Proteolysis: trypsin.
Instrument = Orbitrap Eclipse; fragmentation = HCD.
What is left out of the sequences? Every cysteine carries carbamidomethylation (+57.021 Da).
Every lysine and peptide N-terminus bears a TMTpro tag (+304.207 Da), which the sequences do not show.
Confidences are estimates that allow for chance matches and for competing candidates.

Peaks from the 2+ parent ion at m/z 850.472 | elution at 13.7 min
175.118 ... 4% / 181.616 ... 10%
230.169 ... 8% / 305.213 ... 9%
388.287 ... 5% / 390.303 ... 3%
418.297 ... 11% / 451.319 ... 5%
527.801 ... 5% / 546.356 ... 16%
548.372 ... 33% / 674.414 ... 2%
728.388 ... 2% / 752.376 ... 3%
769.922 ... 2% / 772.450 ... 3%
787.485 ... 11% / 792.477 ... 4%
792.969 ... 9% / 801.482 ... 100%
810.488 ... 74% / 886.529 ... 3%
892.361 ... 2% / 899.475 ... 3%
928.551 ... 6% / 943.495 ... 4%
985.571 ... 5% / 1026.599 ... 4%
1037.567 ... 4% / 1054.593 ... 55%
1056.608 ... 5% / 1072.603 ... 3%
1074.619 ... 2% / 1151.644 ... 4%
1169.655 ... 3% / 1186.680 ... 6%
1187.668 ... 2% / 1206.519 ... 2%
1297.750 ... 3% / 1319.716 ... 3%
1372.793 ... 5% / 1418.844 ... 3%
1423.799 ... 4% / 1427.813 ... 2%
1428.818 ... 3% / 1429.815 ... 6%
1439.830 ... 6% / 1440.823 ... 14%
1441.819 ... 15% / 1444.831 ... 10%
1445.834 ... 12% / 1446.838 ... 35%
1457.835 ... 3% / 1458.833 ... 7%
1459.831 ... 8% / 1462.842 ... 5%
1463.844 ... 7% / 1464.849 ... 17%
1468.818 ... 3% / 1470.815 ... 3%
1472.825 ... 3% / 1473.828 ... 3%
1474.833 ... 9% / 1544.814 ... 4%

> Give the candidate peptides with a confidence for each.
LQPERGS(+79.97)PK (99%)

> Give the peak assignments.
305.213 is whole tag, 390.303 is a1+, 418.297 is b1+, 451.319 is y1+, 527.801 is b7-H3PO4++, 546.356 is b2+, 548.372 is y2+, 674.414 is y4-H3PO4+, 772.450 is b4+, 801.482 is precursor-H3PO4++, 928.551 is b5+, 985.571 is b6+, 1054.593 is b7-H3PO4+, 1056.608 is y7-H3PO4+, 1151.644 is b8-H3PO4+

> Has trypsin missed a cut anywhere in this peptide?
The number of missed sites is 1: after R5.

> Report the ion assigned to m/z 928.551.
m/z 928.551, ion b5+, the first 5 residues (LQPER), charge 1+.

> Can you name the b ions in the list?
b1, b2, b4, b5 and b6.